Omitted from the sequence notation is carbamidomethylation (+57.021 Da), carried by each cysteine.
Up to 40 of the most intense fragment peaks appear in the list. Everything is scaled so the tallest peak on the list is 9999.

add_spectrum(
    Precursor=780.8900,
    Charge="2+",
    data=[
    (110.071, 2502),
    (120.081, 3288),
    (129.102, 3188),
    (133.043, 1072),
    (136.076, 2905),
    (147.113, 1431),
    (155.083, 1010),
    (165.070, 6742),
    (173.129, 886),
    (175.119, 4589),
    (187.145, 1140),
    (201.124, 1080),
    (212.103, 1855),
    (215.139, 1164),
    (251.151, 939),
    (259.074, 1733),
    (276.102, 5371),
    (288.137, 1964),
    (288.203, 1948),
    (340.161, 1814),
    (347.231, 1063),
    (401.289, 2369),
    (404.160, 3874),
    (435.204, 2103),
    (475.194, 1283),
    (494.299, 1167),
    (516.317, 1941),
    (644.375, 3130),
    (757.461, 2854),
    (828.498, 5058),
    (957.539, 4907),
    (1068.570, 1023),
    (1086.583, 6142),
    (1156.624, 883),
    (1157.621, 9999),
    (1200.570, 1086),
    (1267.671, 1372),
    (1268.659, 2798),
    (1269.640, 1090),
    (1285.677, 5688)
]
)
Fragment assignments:
mz,ion
175.119,y1
212.103,b2-64
259.074,b2-17
276.102,b2
288.203,y2
340.161,b3-64
401.289,y3
404.160,b3
475.194,b4
516.317,y4
644.375,y5
757.461,y6
828.498,y7
957.539,y8
1068.570,y9-18
1086.583,y9
1157.621,y10
1267.671,y11-18
1268.659,y11-17
1285.677,y11
Plausible peptides:
1. M[Oxidation]QQAEQ[Deamidated]ALQDILR, probability 0.99
Modified residues: oxidation on M1 and deamidation on Q6
Formula: C64H109N19O24S
Precursor mass error: +2.6 ppm
Matched intensity: 66%
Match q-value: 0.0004
Protein match: Laminin subunit gamma-2 (LAMC2, Q13753)
Protein's organism: Homo sapiens

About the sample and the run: The sample was prepared from Homo sapiens. The sample: material: integrin adhesion complexes from keratinocytes; time: 72 h culture; extract: DTBP-crosslinked integrin adhesion complex isolation, in-gel trypsin digestion. The protease used was trypsin. The experiment used Q Exactive HF as its mass spectrometer.